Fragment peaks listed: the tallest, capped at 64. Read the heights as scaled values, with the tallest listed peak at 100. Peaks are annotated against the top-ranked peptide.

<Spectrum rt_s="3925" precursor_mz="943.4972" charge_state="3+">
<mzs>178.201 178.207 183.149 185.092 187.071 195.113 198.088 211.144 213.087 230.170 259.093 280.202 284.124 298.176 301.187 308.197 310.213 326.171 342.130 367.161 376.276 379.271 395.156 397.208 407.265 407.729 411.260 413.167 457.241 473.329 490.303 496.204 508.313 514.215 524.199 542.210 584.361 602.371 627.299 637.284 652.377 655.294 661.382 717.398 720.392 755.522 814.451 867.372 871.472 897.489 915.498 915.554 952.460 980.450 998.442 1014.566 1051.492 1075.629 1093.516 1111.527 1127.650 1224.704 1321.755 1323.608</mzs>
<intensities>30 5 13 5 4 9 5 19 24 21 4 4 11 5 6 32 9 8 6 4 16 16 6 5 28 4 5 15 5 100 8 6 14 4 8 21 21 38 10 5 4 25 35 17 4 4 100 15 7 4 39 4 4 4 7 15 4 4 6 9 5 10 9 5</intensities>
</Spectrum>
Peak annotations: y_1 +K[TMT6plex] = 376.28; y_2 +P = 473.33; y_3 +E = 602.37; y_4 +D = 717.40; y_5 +P = 814.45; y_5++ = 407.73; y_6 +T = 915.50; y_7 +V = 1014.57; y_8 +L = 1127.65; y_9 +P = 1224.70; y_10 +P = 1321.76; y_10++ = 661.38; b_5 = 457.24; b_10 = 998.44; b_11 +L = 1111.53; b_13 +PD = 1323.61; y_3-H2O = 584.36; y_6-H2O = 897.49; y_10-H2O++ = 652.38; b_3-H2O = 198.09; b_11-H2O = 1093.52; internal-LP-CO = 183.15; internal-PD-CO = 185.09; internal-GE = 187.07; internal-PP = 195.11; internal-LP = 211.14; internal-PD = 213.09; internal-EE = 259.09; internal-PGE = 284.12; internal-VTP = 298.18; internal-PPL = 308.20; internal-PLV = 310.21; internal-LPD = 326.17; internal-PDE = 342.13; internal-PDIA = 397.21; internal-PPLV = 407.27; internal-PLVT = 411.26; internal-PGEE = 413.17; internal-PPLVT = 508.31; internal-PGEEE = 542.21; internal-PGEEEL = 655.29; tag ion = 230.17
Sequences that fit: {"GTGLQPGEEELPDIAPPLVTPDEPK[TMT6plex]": "almost certain, 99%"}
Formula: C123[13C]4H203N28[15N]O43
Calculated mass: 2827.4694 Da
Error: +0.1 ppm
Backbone bonds with an ion: 14 of 24
Protein: Ubiquitin carboxyl-terminal hydrolase 5 (Usp5, P56399)
Taxon: Mus musculus
Neutral mass: 2827.470 Da

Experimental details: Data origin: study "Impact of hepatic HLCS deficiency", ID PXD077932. Sample from Mus musculus. The sample: run type: fraction series; material: liver; genotype: Hlcs floxed; time: 24 h fasted; tmt mix: eGFP-injected control and iCre-injected Hlcs liver knockout; fraction: 12. The digestion used trypsin. The instrument was Orbitrap Fusion Lumos, and the fragmentation method was HCD.